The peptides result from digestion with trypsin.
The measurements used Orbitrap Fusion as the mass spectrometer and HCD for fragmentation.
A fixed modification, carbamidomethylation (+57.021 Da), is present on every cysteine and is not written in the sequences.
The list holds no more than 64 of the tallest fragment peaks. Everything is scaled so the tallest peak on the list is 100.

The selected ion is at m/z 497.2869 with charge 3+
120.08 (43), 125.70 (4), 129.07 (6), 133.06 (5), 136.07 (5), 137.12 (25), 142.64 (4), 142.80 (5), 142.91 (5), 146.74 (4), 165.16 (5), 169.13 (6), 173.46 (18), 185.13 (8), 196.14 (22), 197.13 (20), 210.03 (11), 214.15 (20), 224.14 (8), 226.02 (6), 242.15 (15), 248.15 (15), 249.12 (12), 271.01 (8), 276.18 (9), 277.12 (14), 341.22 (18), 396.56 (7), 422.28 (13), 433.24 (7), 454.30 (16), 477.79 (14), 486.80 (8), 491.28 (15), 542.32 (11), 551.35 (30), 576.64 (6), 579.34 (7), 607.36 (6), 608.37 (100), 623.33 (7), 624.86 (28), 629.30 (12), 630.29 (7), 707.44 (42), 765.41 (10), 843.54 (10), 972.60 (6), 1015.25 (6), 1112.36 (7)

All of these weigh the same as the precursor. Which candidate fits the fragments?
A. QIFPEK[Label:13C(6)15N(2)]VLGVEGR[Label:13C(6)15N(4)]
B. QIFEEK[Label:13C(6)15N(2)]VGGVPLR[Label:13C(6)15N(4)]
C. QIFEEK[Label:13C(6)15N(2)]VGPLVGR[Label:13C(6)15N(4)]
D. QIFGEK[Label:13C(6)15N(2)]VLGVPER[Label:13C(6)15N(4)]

QIFEEK[Label:13C(6)15N(2)]VGPLVGR[Label:13C(6)15N(4)], listed as C. The b and y ion matches total 3 for A, 11 for B, 13 for C and 3 for D.

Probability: 0.99
Annotated peaks: immonium F at 120.08, y(1) at 185.13, a(2) at 214.15, b(2)-H2O at 224.14, b(2) at 242.15, internal FE-CO at 249.12, y(5)²⁺ at 276.18, internal FE at 277.12, y(3) at 341.22, y(8)²⁺ at 422.28, b(7)-NH3²⁺ at 433.24, y(4) at 454.30, y(9)-H2O²⁺ at 477.79, y(9)²⁺ at 486.80, precursor-H2O³⁺ at 491.28, y(10)-H2O²⁺ at 542.32, y(5) at 551.35, y(6) at 608.37, b(11)²⁺ at 624.86, b(5)-H2O at 629.30, b(5)-NH3 at 630.29, y(7) at 707.44, b(6)-H2O at 765.41, y(8) at 843.54, y(9) at 972.60